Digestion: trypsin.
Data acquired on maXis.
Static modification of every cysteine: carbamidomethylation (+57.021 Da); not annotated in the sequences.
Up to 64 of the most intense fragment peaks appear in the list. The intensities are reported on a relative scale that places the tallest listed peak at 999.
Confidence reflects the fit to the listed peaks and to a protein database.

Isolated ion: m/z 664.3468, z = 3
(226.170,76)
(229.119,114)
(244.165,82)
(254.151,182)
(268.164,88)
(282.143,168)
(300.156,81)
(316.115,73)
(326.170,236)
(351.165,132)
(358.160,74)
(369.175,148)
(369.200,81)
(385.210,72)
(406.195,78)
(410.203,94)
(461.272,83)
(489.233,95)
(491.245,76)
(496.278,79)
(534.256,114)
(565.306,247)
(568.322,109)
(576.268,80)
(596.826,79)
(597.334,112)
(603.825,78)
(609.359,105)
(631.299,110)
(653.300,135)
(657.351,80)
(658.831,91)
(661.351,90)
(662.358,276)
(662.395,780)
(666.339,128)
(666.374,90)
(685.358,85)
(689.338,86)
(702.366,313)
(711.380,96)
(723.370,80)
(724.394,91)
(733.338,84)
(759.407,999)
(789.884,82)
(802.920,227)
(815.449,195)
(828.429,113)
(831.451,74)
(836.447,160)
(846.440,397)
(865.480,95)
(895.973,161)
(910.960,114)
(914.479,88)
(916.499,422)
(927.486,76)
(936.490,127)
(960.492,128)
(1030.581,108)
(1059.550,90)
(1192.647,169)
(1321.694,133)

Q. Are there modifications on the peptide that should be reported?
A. Modifications to report: none.

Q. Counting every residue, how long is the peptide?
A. Residue count: 17.

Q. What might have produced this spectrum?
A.
1. EAVSSPVEYLTLHYQVR (high, 99%)

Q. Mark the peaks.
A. y4 565.31; y5 702.37; y6 815.45; y7 916.50; y9 1192.65; y9++ 596.83; y10 1321.69; y10++ 661.35; y12++ 759.41; y13++ 802.92; y14++ 846.44; y15++ 895.97; b3 300.16; b3-H2O 282.14; b4-H2O 369.18; internal PVE 326.17; internal EYL 406.20; internal PVEY 489.23

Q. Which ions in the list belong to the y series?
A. y4, y5, y6, y7, y9, y10, y12, y13, y14 and y15.